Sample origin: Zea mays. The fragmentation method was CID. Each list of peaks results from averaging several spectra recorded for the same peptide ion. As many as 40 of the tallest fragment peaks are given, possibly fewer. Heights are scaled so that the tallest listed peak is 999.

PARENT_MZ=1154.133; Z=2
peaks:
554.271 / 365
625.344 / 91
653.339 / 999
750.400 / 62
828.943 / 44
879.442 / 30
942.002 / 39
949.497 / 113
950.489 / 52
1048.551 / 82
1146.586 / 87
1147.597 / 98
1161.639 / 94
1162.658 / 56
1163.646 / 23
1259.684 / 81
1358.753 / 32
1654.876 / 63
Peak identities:
mz,ion
554.271,b5
625.344,a6
653.339,b6
750.400,b7
942.002,y17++
949.497,b9
950.489,b9 isotope
1048.551,b10
1146.586,y10
1147.597,y10 isotope
1161.639,b11
1162.658,b11 isotope
1163.646,b11 2nd isotope
1259.684,y11
1358.753,y12
1654.876,y15
Best hit: PVDIEVPQAVLPDTVFEAVLR - probable, 90%
Mods: none
Elemental formula: C106H171N25O32
Protein match: Cytochrome f (petA, P46617)
Protein's organism: Zea mays
Order not fixed by the main ion series: P1-I4, Q8-A9, P12-R21